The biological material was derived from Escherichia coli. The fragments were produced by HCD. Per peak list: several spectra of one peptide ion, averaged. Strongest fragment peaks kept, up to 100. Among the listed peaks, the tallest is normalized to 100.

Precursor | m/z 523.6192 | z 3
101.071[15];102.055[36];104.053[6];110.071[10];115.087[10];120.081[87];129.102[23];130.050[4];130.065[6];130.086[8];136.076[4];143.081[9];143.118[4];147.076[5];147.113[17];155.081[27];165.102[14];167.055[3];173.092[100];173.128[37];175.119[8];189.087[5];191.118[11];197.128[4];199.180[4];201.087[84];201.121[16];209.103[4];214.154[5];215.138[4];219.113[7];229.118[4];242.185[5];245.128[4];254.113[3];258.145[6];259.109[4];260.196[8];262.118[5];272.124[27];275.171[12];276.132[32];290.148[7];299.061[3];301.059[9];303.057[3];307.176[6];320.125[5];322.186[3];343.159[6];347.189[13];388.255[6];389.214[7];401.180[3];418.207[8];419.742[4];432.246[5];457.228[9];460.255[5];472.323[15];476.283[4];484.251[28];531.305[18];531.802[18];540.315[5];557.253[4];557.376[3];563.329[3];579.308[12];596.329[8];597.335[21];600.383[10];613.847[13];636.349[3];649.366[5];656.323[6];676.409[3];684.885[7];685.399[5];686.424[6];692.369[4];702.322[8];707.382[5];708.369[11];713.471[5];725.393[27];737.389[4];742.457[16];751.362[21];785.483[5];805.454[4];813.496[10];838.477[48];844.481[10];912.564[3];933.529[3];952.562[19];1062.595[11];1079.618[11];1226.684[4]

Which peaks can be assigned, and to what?
147.113 is y1+; 347.189 is y3+; 484.251 is y4+; 597.335 is y5+; 725.393 is y6+; 838.477 is y7+; 419.742 is y7++; 476.283 is y8++; 1079.618 is y9+; 540.315 is y9++; 1226.684 is y10+; 613.847 is y10++; 649.366 is y11++; 684.885 is y12++; 201.087 is b2+; 272.124 is b3+; 343.159 is b4+; 129.102 is y1-H2O+; 130.086 is y1-NH3+; 258.145 is y2-H2O+; 707.382 is y6-H2O+; 708.369 is y6-NH3+; 1062.595 is y9-NH3+; 531.305 is y9-H2O++; 531.802 is y9-NH3++; 254.113 is b3-H2O+; 173.092 is a2+; 115.087 is internal AA-CO; 143.081 is internal AA; 191.118 is internal AF-CO; 209.103 is internal HA; 219.113 is internal AF; 276.132 is internal FQ; 290.148 is internal AAF; 322.186 is internal LHA; 389.214 is internal FQL; 418.207 is internal AAFQ; 460.255 is internal AFQL; 101.071 is Imm-Q; 102.055 is Imm-E; 110.071 is Imm-H; 120.081 is Imm-F

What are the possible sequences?
AEAAFQLLQLHAEK [secure, 99%]

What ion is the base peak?
m/z: 173.092 | Ion: a2+ | Description: the first 2 residues (AE), charge 1+, minus CO

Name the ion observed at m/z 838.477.
Ion y7+ is the peak at m/z 838.477: the last 7 residues (LQLHAEK), charge 1+.

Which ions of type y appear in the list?
y1, y3, y4, y5, y6, y7, y8, y9, y10, y11 and y12.